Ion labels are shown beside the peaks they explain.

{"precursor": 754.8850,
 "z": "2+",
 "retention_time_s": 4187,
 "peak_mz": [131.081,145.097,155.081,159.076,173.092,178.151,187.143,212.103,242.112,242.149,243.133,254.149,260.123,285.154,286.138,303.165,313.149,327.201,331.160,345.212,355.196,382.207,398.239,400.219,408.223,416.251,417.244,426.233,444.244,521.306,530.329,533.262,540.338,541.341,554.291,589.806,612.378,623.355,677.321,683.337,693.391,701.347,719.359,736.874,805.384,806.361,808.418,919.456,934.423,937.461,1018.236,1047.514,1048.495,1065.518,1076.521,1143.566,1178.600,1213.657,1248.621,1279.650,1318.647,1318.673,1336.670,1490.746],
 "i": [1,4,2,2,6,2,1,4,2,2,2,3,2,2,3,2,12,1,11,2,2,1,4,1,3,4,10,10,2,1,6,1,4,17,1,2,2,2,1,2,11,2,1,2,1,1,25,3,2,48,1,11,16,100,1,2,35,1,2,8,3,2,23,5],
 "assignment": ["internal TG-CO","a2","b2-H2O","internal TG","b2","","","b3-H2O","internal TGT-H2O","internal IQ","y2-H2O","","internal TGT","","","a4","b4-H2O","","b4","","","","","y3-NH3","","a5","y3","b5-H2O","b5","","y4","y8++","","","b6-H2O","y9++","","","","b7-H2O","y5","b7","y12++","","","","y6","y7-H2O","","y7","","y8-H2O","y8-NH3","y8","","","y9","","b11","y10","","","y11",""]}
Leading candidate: ATGTIQEDYLREL - 0.99
Chemical formula: C65H105N17O24
Mass error: +2.4 ppm
Bond coverage: 11 of 12
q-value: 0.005

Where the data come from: Conditions of this sample: organism: Homo sapiens infected with Mycobacterium bovis BCG; strain: THP-1; material: macrophage-like cells (PMA-differentiated); treatment: infection with BCG-GFP; extract: HLA class I-bound peptides (W6/32 immunoprecipitation); fraction: pooled odd HPLC fractions. Keep in mind that nobody digested this sample with a protease before measuring it. Instrument for these spectra: Orbitrap Fusion Lumos.